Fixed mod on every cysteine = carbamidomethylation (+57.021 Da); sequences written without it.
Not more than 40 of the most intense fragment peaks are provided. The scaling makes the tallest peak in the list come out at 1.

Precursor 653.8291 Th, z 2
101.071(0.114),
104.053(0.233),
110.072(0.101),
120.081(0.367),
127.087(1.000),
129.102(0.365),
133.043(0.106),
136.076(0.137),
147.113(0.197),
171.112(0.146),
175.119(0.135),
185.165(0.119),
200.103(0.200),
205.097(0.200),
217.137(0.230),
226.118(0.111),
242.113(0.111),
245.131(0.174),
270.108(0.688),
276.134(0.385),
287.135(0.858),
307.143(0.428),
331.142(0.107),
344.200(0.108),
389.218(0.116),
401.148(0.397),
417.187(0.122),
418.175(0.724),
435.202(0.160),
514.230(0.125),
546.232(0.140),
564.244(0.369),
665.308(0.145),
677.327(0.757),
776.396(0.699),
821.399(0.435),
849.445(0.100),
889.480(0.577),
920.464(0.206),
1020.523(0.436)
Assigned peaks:
147.113	y1
307.143	y2
435.202	y3
564.244	y4
677.327	y5
776.396	y6
889.480	y7
1020.523	y8
287.135	b2
418.175	b3
129.102	y1-H2O
546.232	y4-H2O
270.108	b2-NH3
401.148	b3-NH3
514.230	b4-NH3
217.137	int ML-CO
245.131	int ML
344.200	int MLV
101.071	imm. Q
104.053	imm. M
133.043	imm. C(cam)
Rank 1: (carb)-DKMLVIEQCK
Posterior probability: 0.99
Modified residues: carbamylation on the N-terminus | Error: +1.2 ppm | Intensity explained: 65% | Cleavages seen: 8 of 9 | From protein: T-complex protein 1 subunit epsilon (CCT5, P48643) | Taxon: Homo sapiens

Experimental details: The sample analysed here came from Homo sapiens. Recorded for this sample: strain: LoVo. Peptides were produced with trypsin as the protease. The data were collected using HCD fragmentation.